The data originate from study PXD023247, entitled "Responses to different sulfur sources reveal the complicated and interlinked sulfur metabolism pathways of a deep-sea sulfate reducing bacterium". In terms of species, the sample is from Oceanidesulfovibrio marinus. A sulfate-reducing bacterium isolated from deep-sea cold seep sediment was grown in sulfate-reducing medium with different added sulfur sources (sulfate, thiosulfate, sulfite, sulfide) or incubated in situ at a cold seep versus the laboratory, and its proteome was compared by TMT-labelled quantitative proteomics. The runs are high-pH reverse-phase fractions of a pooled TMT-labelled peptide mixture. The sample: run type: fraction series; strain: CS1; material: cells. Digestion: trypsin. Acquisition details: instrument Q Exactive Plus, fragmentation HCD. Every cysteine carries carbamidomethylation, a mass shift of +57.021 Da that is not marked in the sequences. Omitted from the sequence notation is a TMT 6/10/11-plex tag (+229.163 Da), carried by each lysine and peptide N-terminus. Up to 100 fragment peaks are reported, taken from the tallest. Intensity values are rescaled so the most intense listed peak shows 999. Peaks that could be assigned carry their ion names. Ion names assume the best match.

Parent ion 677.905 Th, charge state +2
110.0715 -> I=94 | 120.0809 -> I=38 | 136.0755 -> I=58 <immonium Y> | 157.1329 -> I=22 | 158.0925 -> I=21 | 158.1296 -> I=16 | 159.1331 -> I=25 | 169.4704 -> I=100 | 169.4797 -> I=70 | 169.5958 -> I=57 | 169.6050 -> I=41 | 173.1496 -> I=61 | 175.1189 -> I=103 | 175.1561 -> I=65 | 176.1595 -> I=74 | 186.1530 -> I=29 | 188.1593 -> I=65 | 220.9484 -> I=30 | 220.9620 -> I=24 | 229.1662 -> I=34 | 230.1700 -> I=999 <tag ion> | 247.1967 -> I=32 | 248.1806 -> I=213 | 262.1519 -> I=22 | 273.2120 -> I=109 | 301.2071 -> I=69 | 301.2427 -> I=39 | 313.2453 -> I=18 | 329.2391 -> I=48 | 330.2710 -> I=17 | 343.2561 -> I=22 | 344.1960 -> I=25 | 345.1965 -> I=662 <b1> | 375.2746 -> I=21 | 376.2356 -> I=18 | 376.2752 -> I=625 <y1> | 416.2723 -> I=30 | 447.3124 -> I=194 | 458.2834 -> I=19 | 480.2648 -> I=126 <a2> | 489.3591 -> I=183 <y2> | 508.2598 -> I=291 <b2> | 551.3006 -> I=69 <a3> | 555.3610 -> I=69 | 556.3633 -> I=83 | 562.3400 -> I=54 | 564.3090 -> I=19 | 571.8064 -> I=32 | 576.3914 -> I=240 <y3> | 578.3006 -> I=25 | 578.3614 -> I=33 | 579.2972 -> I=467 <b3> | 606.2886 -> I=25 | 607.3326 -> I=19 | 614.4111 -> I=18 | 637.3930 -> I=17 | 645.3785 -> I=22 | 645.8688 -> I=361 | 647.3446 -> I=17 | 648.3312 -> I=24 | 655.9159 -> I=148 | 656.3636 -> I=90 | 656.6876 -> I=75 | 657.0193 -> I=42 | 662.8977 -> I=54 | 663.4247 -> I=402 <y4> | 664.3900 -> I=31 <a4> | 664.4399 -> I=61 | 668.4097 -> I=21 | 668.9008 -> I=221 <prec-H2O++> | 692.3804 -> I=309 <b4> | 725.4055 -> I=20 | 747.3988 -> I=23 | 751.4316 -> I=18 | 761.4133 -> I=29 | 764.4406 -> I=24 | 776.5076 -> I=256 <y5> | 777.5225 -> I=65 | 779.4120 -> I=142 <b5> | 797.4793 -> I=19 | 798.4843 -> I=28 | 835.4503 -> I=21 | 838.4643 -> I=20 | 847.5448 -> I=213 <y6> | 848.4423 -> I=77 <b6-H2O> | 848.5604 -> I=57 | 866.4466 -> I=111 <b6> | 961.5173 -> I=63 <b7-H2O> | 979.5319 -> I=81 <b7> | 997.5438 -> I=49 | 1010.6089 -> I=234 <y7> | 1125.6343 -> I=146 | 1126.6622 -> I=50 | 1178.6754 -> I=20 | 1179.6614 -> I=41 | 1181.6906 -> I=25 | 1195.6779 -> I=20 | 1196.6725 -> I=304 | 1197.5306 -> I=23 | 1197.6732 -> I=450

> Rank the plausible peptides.
* DYALSSLK (prob. 0.99)